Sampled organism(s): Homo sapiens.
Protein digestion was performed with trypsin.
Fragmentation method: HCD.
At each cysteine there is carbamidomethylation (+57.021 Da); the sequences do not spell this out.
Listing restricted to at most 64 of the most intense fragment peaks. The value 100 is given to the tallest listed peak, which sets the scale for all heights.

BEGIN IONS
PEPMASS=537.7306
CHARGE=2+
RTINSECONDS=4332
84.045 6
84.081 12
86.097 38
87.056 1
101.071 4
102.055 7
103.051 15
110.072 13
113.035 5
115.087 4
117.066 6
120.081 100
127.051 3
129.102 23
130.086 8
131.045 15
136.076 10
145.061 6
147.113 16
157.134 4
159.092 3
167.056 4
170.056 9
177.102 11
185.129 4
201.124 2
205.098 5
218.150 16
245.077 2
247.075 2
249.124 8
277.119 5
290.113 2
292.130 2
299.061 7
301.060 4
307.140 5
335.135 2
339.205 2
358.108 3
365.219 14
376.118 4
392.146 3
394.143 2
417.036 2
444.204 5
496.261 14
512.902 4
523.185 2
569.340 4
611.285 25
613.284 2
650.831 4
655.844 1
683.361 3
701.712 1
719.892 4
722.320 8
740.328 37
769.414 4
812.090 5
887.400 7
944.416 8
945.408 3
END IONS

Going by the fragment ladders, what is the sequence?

In neutral form, the 2+ precursor at m/z 537.7306 has a mass of 1073.447 Da.

y ions: C-terminus first, starting mass water plus a proton (19.018):
y1 147.113: +128.095 = K
y2 218.150: +71.037 = A
y3 365.219: +147.069 = F
y4 496.261: +131.042 = M
y5 611.285: +115.024 = D
y6 740.328: +129.043 = E
y7 887.400: +147.072 = F
y8 944.416: +57.016 = G
The last y ion falls 130.04 short of MH+, which corresponds to S with the terminal +43.01

b-ion ladder, read starting at the N-terminus, from a single proton (1.007):
b1 131.045: +130.038 = S with the terminal +43.01
b3 335.135: +204.090 = maybe F + G; order not shown

The matched sequence, [+43.0058]-SGFEDMFAK, has a theoretical mass of 1073.449 Da.

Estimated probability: 99%
Annotation:
m/z 84.045: E-18 immonium
m/z 84.081: K-17 immonium
m/z 102.055: E immonium
m/z 103.051: a1
m/z 120.081: F immonium
m/z 129.102: y1-18
m/z 130.086: y1-17
m/z 131.045: b1
m/z 147.113: y1
m/z 170.056: b2-18
m/z 177.102: int GF-28
m/z 201.124: y2-17
m/z 205.098: int GF
m/z 218.150: y2
m/z 245.077: int ED
m/z 247.075: int DM
m/z 249.124: int FE-28
m/z 277.119: int FE
m/z 307.140: a3
m/z 335.135: b3
m/z 358.108: int EDM-18
m/z 365.219: y3
m/z 376.118: int EDM
m/z 392.146: int FED
m/z 394.143: int DMF
m/z 444.204: y7^2+
m/z 496.261: y4
m/z 523.185: int FEDM
m/z 611.285: y5
m/z 722.320: y6-18
m/z 740.328: y6
m/z 887.400: y7
m/z 944.416: y8